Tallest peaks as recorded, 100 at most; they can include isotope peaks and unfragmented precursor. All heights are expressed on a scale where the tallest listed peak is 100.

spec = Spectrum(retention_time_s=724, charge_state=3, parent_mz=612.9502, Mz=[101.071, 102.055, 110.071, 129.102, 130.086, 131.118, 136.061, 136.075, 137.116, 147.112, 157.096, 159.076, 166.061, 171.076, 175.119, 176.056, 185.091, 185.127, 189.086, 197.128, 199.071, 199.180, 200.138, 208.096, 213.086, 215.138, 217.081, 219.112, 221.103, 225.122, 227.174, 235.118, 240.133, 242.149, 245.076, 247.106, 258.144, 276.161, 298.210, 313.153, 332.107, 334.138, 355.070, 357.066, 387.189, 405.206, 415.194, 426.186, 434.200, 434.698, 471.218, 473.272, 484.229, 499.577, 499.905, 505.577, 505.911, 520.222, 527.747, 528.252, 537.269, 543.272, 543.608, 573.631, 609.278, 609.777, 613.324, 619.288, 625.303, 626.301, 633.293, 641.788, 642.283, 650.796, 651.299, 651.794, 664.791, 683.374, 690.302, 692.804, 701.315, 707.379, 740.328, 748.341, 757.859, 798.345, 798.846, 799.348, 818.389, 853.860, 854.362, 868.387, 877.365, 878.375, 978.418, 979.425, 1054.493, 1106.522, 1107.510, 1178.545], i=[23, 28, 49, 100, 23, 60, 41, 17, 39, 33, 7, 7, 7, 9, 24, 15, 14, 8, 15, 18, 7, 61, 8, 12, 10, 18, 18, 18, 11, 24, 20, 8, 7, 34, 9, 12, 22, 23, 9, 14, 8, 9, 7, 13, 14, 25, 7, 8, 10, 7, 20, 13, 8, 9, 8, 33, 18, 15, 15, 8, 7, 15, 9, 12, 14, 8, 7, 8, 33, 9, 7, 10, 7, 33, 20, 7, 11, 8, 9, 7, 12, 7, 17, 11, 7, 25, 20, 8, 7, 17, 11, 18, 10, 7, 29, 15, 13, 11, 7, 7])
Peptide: LQSEDSAKTEEVDEEK
Confidence: 0.99
Other contenders: -
Modified residues: none; Calculated mass: 1835.8272 Da; Precursor mass error: +0.8 ppm; Backbone bonds with an ion: 9 of 15; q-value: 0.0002; Protein match: Tyrosine-protein kinase BAZ1B (BAZ1B, Q9UIG0); Residues: 1122-1137; Organism: Homo sapiens; Neutral mass: 1835.829 Da
Annotation: y1 = 147.11, y4 = 520.22, y5 = 619.29, y6 = 748.34, y7 = 877.37, y8 = 978.42, y9 = 1106.52, y12++ = 690.30, y14++ = 798.35, b2 = 242.15, y1-H2O = 129.10, y1-NH3 = 130.09, y2-H2O = 258.14, y3-H2O = 387.19, y15-NH3++ = 853.86, b2-NH3 = 225.12, b12-NH3++ = 650.80, int(SED) = 332.11, Imm-Q = 101.07, Imm-E = 102.06, b12-NH3++ M+1 = 651.30, y14++ M+1 = 798.85, y14++ M+2 = 799.35, y15-NH3++ M+1 = 854.36, y7 M+1 = 878.38, y8 M+1 = 979.43

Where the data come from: The sample was obtained from Homo sapiens. Conditions of this sample: strain: HEK293T; material: nuclear extract pull-down; extract: mononucleosome pull-down, in-gel digest; bait: H2AK119ub1 mononucleosome and unmodified H2A mononucleosome mixed. Digestion was done with trypsin. Fragment spectra were generated by HCD and measured on Q Exactive.